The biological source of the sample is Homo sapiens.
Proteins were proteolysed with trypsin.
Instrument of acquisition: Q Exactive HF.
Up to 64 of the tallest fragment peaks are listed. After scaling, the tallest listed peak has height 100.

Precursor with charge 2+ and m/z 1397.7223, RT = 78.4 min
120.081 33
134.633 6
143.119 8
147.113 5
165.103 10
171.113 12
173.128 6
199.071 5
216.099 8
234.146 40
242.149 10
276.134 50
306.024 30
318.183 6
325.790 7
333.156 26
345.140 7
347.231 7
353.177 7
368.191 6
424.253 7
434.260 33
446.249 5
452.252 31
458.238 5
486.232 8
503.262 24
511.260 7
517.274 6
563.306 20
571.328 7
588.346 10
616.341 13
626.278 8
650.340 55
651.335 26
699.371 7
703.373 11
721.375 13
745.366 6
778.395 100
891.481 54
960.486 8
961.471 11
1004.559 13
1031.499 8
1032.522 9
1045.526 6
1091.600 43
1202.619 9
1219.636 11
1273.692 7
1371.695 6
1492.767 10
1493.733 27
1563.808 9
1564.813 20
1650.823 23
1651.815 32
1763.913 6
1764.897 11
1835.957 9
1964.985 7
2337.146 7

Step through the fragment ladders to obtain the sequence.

A neutral mass of 2793.430 Da follows from the precursor at m/z 1397.7223 with charge 2+.

For the y series, read from the C-terminus and start from water plus a proton (19.018):
y1 147.113: +128.095 = K
y2 234.146: +87.033 = S
y3 347.231: +113.085 = L/I
y4 434.260: +87.029 = S
y5 563.306: +129.046 = E
y6 650.340: +87.034 = S
y7 721.375: +71.035 = A
y8 778.395: +57.020 = G
y9 891.481: +113.086 = L/I
y10 1004.559: +113.078 = L/I
y11 1091.600: +87.041 = S
y 1492.767: +401.167 = residues not identified by this step
y 1563.808: +71.041 = A
y 1650.823: +87.015 = S
y 1763.913: +113.090 = L/I
MH+ minus the last y ion: 1030.52 = residues not identified by this step

b series, N-terminal end first, starting from the mass of a proton (1.007):
b2 171.113: +170.106 = a gap that could be A + V, or G + L/I
b3 318.183: +147.070 = F
b4 446.249: +128.066 = Q
b5 503.262: +57.013 = G
b6 616.341: +113.079 = L/I
b7 703.373: +87.032 = S
b9 960.486: +257.113 = a gap that could be A + W, or E + Q

b 960.486 plus y 1763.913 differs from the neutral mass plus two protons by 71.05 = A

The steps fix [170.106 Da]FQGLS[257.113 Da]ALSA[401.167 Da]SLLGASESLSK, where a mass stands for residues that they leave open. L = Leu or Ile.

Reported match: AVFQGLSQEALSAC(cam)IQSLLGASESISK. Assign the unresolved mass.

170.106: AV, 170.106 by calculation
257.113: QE, 257.101 by calculation
401.167: C(cam)IQ, 401.173 by calculation
Whole peptide: calculated 2793.422 Da, measured 2793.430.

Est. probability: 99%
Interpreted peaks:
imm(F) 120.08
a2+ 143.12
y1+ 147.11
b2+ 171.11
internal SQ 216.10
y2+ 234.15
internal IQ 242.15
internal FQ 276.13
b3+ 318.18
internal FQG 333.16
internal SQE 345.14
y3+ 347.23
y4+ 434.26
b4+ 446.25
b5-NH3+ 486.23
b5+ 503.26
y5+ 563.31
b6+ 616.34
y6+ 650.34
b7+ 703.37
y7+ 721.38
y8+ 778.40
y9+ 891.48
b9+ 960.49
y10+ 1004.56
b10+ 1031.50
y11+ 1091.60
y12-NH3+ 1202.62
y12+ 1219.64
y14+ 1492.77
y15+ 1563.81
y16+ 1650.82
y16+ iso1 1651.82
y17+ 1763.91